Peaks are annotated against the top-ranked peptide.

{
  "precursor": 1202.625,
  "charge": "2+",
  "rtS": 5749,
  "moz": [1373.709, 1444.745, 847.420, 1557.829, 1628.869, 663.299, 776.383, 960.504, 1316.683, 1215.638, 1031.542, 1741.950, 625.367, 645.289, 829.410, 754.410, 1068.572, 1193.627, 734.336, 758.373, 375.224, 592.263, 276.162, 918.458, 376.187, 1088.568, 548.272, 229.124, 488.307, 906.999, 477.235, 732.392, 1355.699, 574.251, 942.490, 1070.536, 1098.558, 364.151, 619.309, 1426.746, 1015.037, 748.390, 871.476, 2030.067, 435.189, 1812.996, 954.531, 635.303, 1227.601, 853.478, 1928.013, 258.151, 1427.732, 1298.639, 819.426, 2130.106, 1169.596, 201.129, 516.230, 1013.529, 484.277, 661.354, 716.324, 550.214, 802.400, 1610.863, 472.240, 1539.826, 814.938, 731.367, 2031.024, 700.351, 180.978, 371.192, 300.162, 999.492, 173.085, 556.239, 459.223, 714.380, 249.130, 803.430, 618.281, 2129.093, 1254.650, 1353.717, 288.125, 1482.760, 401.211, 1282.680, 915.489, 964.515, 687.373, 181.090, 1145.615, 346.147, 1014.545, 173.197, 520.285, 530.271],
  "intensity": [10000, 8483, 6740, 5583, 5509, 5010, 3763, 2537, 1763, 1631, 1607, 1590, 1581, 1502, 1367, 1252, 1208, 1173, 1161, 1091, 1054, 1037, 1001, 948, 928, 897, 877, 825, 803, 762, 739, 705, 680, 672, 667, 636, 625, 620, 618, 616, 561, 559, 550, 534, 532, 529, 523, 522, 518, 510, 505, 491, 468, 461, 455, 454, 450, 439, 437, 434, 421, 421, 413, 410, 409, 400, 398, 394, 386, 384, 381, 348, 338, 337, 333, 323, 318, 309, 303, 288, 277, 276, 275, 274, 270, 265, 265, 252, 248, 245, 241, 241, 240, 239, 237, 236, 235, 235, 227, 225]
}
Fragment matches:
375.22	y3
488.31	y4
625.37	y5
754.41	y6
853.48	y7
954.53	y8
1068.57	y9
1215.64	y10
1316.68	y11
1373.71	y12
1444.75	y13
1557.83	y14
1628.87	y15
814.94	y15(2+)
1741.95	y16
871.48	y16(2+)
1813.00	y17
907.00	y17(2+)
1928.01	y18
964.52	y18(2+)
1015.04	y19(2+)
376.19	b3
477.24	b4
592.26	b5
663.30	b6
776.38	b7
847.42	b8
960.50	b9
1031.54	b10
1088.57	b11
2129.09	b20
1355.70	y12-H2O
1426.75	y13-H2O
1539.83	y14-H2O
1610.86	y15-H2O
459.22	b4-H2O
574.25	b5-H2O
645.29	b6-H2O
758.37	b7-H2O
829.41	b8-H2O
942.49	b9-H2O
1013.53	b10-H2O
635.30	a6
748.39	a7
819.43	a8
1193.63	precursor-H2O(2+)
364.15	internal-FTD
371.19	internal-DALA
435.19	internal-FTDA
2130.11	b20 13C
Top candidate: DIFTDALALAGTFNTVEHLVEK (confidence 99%)
PTMs: none | Chemical formula: C109H170N26O35 | Matched intensity: 79% | Bond coverage: 18 of 21 | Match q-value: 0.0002 | Neutral mass: 2403.235 Da

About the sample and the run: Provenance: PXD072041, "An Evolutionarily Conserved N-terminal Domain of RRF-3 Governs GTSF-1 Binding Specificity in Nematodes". Species in the dataset: Caenorhabditis briggsae and Pristionchus pacificus. The sample: material: whole animals (gravid adults); genotype: wild type; treatment: IgG control (rabbit IgG); time: adult; extract: immunoprecipitation. Digested with trypsin. Spectra were recorded on Q Exactive Plus using HCD fragmentation.